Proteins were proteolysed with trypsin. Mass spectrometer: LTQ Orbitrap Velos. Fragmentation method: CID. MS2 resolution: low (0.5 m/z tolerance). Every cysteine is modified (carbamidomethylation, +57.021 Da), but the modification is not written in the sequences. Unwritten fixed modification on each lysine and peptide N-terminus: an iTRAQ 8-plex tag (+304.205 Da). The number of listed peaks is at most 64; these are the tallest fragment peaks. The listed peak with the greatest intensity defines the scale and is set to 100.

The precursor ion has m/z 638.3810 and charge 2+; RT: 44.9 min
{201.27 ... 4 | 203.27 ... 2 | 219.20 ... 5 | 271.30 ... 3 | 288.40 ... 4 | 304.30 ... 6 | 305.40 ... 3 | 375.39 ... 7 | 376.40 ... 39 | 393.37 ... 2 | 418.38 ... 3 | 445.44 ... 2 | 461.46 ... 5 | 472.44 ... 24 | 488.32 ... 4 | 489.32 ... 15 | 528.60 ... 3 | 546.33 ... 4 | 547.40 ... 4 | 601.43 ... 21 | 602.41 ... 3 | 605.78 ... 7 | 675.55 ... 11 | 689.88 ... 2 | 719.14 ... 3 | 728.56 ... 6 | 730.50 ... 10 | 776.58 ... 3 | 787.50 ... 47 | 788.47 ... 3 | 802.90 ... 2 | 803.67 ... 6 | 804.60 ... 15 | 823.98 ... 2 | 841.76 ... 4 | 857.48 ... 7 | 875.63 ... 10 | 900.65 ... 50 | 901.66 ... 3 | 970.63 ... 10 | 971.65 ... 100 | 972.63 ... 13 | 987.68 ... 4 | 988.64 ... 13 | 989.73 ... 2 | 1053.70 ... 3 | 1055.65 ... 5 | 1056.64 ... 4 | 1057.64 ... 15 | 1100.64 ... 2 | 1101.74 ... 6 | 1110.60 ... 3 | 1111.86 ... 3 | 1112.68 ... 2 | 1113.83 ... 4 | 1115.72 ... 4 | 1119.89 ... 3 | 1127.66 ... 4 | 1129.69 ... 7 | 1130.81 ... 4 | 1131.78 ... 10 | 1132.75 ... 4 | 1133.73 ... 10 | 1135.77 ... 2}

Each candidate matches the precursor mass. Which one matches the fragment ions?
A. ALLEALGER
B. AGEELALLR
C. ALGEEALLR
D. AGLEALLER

C - ALGEEALLR.

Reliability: secure, 99%
Assignments: y2-NH3 (271.30), y2 (288.40), b1 (376.40), a2 (461.46), y4 (472.44), b2 (489.32), b3 (546.33), y5 (601.43), y5 isotope (602.41), b4 (675.55), y6 (730.50), a5 (776.58), y7 (787.50), y7 isotope (788.47), b5 (804.60), b6-H2O (857.48), b6 (875.63), y8 (900.65), y8 isotope (901.66), b7-H2O (970.63), b7 (988.64), b7 isotope (989.73), b8 (1101.74)